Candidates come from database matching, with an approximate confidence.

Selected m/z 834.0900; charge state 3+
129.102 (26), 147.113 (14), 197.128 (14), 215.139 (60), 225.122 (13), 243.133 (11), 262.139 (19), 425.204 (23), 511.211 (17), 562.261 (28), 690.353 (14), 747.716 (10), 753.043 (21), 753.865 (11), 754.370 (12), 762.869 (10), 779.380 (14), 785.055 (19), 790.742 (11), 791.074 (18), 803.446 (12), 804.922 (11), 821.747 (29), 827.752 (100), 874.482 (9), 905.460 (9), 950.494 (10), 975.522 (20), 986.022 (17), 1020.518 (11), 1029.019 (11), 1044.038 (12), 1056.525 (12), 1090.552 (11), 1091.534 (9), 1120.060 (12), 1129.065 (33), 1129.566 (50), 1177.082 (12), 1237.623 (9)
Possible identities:
- ELGNDAYKKKDFDTALKHYDK as its M+1 isotope 0.90
Calculated monoisotopic mass: 2498.2442 Da | Share of listed intensity explained: 84% | Taxon: Homo sapiens | Neutral mass: 2499.248 Da (M+1 peak) | Residues whose order the peaks leave open: G3-D5, Y7-K8, K9-D11
Interpreted peaks: {"129.102": "y1-H2O", "147.113": "y1", "215.139": "a2", "225.122": "b2-H2O", "243.133": "b2", "262.139": "y2", "425.204": "y3", "511.211": "b5-H2O", "562.261": "y4", "690.353": "y5", "753.043": "y19(3+)", "753.865": "b13-H2O(2+)", "754.370": "b13-H2O(2+) 13C", "762.869": "b13(2+)", "790.742": "y20(3+)", "791.074": "y20(3+) 13C", "803.446": "y6", "804.922": "y13(2+)", "827.752": "precursor-H2O(3+)", "874.482": "y7", "905.460": "b16(2+)", "950.494": "y15(2+)", "975.522": "y8", "986.022": "y16(2+)", "1029.019": "b18-H2O(2+)", "1090.552": "y9", "1091.534": "y18-H2O(2+)", "1120.060": "y19-H2O(2+)", "1129.065": "y19(2+)", "1129.566": "y19(2+) 13C", "1177.082": "b20(2+)", "1237.623": "y10"}

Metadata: Origin (species): Homo sapiens. The digest was prepared with trypsin. Acquired with HCD fragmentation.